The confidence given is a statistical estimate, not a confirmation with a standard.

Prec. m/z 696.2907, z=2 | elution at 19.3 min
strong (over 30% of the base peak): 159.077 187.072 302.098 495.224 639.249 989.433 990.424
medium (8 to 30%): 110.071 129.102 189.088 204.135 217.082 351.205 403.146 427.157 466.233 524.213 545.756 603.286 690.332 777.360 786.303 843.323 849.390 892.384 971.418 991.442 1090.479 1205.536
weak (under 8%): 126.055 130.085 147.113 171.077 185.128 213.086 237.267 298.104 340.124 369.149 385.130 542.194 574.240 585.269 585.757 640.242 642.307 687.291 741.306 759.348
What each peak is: {"147.113": "y_1+ +K", "204.135": "y_2+ +G", "351.205": "y_3+ +F", "466.233": "y_4+ +D", "603.286": "y_5+ +H", "690.332": "y_6+ +S", "777.360": "y_7+ +S", "892.384": "y_8+ +D", "989.433": "y_9+ +P", "495.224": "y_9++", "1090.479": "y_10+ +T", "187.072": "b_2+ +DA", "302.098": "b_3+ +D", "403.146": "b_4+ +T", "129.102": "y_1-H2O+", "130.085": "y_1-NH3+", "585.269": "y_5-H2O+", "759.348": "y_7-H2O+", "971.418": "y_9-H2O+", "385.130": "b_4-H2O+", "159.077": "a_2+", "687.291": "p-H2O++", "189.088": "int(DT-CO)", "213.086": "int(PD)", "217.082": "int(DT)", "340.124": "int(SHD)", "427.157": "int(DSSH)", "524.213": "int(PDSSH)", "110.071": "Imm-H"}
Leading candidate: DADTPDSSHDFGK
Match confidence: very strong
Mods: none
Calculated monoisotopic mass: 1390.5637 Da
Precursor error: +2.3 ppm
Intensity explained: 71%
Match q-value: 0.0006
Order not shown by the fragments: D1-A2

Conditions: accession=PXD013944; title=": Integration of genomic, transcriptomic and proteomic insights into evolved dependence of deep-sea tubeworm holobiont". Digestion was done with trypsin. The instrument was LTQ Orbitrap.